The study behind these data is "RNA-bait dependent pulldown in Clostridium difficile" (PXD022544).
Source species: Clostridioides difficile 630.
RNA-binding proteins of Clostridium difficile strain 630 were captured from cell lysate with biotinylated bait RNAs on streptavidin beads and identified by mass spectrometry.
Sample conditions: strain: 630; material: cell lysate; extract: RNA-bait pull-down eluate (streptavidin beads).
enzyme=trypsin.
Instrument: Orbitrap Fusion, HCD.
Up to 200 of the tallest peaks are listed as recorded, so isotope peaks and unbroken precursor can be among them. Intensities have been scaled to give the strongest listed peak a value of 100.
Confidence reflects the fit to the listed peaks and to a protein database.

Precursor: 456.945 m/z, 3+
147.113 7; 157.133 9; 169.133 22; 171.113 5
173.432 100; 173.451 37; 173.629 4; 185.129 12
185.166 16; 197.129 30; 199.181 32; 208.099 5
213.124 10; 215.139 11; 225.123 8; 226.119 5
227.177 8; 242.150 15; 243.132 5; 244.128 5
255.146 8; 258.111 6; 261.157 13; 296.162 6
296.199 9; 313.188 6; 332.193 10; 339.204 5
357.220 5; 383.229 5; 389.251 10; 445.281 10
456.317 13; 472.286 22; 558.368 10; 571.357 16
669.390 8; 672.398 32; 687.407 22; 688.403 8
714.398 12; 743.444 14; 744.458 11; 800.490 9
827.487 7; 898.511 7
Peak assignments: 147.11 (y1+ +K), 261.16 (y2+ +N), 389.25 (y3+ +K), 744.46 (y6+ +ELI), 242.15 (b2+ +LQ), 313.19 (b3+ +A), 244.13 (y2-NH3+), 225.12 (b2-NH3+), 296.16 (b3-NH3+)
Match: LQAALQELIKNK, 90%
PTMs: none
Calculated monoisotopic mass: 1367.8136 Da
Protein: Transcriptional regulator, RpiR family (CD630_20480, Q188B6)
Residues: 76-87
Taxon: Clostridioides difficile
Precursor neutral mass: 1367.813 Da
Order taken from the database: L1-Q2, A4-Q6, E7-I9